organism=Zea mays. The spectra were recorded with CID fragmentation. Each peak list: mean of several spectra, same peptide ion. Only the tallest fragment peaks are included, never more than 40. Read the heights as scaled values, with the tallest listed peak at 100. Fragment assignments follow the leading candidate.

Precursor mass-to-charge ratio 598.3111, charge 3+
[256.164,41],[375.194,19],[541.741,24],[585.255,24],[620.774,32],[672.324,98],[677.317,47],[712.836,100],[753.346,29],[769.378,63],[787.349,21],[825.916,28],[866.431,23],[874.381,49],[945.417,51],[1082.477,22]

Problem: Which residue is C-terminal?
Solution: Residue: arginine (R).

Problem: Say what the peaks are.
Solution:
256.164,b3
375.194,y3
541.741,y10++
585.255,y11++
620.774,y12++
672.324,y6
677.317,y13++
712.836,y14++
769.378,y15++
787.349,y7
825.916,y16++
874.381,y8
945.417,y9
1082.477,y10

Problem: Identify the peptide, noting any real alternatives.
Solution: AALLALASHASDPAEAER
Match confidence: 0.99

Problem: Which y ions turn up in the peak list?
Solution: y3, y6, y7, y8, y9, y10, y11, y12, y13, y14, y15 and y16.

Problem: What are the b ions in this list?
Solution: b3.

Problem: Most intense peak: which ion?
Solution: Ion: y14++. m/z: 712.836. Corresponds to the last 14 residues (ALASHASDPAEAER), charge 2+.

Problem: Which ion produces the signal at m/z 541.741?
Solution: The peak at m/z 541.741 is assigned to y10++, which represents the last 10 residues (HASDPAEAER), charge 2+.